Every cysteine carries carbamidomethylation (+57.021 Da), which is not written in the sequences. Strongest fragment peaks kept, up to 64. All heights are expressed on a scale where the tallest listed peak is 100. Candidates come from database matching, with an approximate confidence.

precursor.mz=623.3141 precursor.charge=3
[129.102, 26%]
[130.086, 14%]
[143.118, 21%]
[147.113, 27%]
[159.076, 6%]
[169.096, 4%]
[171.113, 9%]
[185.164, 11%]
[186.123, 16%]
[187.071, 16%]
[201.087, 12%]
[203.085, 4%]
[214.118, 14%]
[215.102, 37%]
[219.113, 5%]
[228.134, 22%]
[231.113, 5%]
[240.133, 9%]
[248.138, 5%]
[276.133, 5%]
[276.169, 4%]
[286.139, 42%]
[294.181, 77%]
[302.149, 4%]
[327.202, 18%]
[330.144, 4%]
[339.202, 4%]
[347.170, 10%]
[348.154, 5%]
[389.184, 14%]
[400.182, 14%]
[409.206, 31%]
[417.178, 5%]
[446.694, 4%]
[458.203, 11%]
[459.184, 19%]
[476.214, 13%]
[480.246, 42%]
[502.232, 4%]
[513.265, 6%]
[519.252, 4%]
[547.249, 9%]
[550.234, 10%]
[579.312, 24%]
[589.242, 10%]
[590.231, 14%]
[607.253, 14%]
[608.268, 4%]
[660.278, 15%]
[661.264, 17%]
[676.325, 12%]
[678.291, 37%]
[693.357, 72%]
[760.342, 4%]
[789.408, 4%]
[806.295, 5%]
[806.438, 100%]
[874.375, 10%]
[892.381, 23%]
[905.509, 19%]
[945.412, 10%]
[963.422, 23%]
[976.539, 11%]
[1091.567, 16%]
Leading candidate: QFAEMAVDAVLNVADFK, 99%
Error: +1.0 ppm
Explained intensity: 91%
From protein: T-complex protein 1 subunit epsilon (TRIADDRAFT_37252, B3RQ14)
Neutral mass: 1866.920 Da
Order not shown by the fragments: Q1-F2
Matched peaks: 147.113 y1 +K; 294.181 y2 +F; 409.206 y3 +D; 480.246 y4 +A; 579.312 y5 +V; 693.357 y6 +N; 806.438 y7 +L; 905.509 y8 +V; 976.539 y9 +A; 1091.567 y10 +D; 276.133 b2 +QF; 347.170 b3 +A; 476.214 b4 +E; 607.253 b5 +M; 678.291 b6 +A; 892.381 b8 +VD; 963.422 b9 +A; 129.102 y1-H2O; 130.086 y1-NH3; 276.169 y2-H2O; 676.325 y6-NH3; 789.408 y7-NH3; 330.144 b3-NH3; 458.203 b4-H2O; 459.184 b4-NH3; 589.242 b5-H2O; 590.231 b5-NH3; 660.278 b6-H2O; 661.264 b6-NH3; 874.375 b8-H2O; 945.412 b9-H2O; 248.138 a2; 143.118 AV-CO internal; 159.076 DA-CO internal; 171.113 AV internal; 186.123 NV-CO internal; 187.071 DA internal; 201.087 AE internal; 203.085 MA internal; 214.118 NV internal; 215.102 VD internal; 219.113 FA internal; 228.134 LN internal; 286.139 AVD internal; 327.202 VLN internal; 348.154 FAE internal; 400.182 NVAD internal; 417.178 MAVD internal

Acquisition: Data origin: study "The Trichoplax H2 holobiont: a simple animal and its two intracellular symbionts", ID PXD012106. Derived from Trichoplax sp. H2. Metaproteomics of whole Trichoplax H2 animals hosting two intracellular bacterial symbionts. Pooled samples of 10 or 30 individuals were analysed to characterise symbiont physiology. No experimental contrast between conditions is designed. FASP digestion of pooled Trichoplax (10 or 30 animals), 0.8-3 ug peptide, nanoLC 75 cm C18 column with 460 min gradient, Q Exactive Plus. Experimental condition: material: whole animals. The digestion used trypsin. Acquired with HCD fragmentation.